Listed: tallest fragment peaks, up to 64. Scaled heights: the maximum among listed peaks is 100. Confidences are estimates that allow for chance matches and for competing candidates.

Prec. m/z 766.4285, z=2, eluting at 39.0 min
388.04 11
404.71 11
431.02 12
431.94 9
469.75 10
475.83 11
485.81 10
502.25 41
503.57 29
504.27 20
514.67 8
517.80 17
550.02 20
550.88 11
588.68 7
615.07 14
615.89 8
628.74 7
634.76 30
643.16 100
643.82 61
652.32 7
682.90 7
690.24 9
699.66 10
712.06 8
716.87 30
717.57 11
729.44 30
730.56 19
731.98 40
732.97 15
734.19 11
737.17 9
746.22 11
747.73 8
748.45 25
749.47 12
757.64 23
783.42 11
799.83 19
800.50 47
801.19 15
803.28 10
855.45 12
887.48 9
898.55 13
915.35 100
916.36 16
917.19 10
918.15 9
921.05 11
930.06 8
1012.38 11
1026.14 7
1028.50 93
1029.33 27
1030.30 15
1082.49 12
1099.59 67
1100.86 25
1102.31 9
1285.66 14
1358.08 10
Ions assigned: y3 +QKR (431.02) | y4 +A (502.25) | y6 +NL (729.44) | y7 +A (800.50) | y8 +D (915.35) | y9 +L (1028.50) | y10 +A (1099.59) | y11 +W (1285.66) | y11(2+) (643.16) | y12(2+) +F (716.87) | b4 (504.27) | b7 +LDA (803.28) | y7-17 (783.42) | y10-17 (1082.49) | b9-18 (1012.38) | precursor-18(2+) (757.64) | y8+i (916.36) | y9+i (1029.33)
Shortlist: {"VFWALDANLAQKR": "confident, 99%"}
Precursor error: +7.7 ppm
Explained intensity: 51%
Organism: Trichococcus patagoniensis
Order taken from the database: N8-L9, Q11-R13

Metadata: Sample: Trichococcus patagoniensis. Sample conditions: strain: DSM 18806T; material: cells; treatment: growth at 0 °C; extract: French press lysate, in-gel tryptic digest; fraction: gel slice b. Enzymatic digestion was performed using trypsin. Instrument and fragmentation method: LTQ Orbitrap, CID. Fragments were measured at unit resolution, so match them within 0.5 m/z.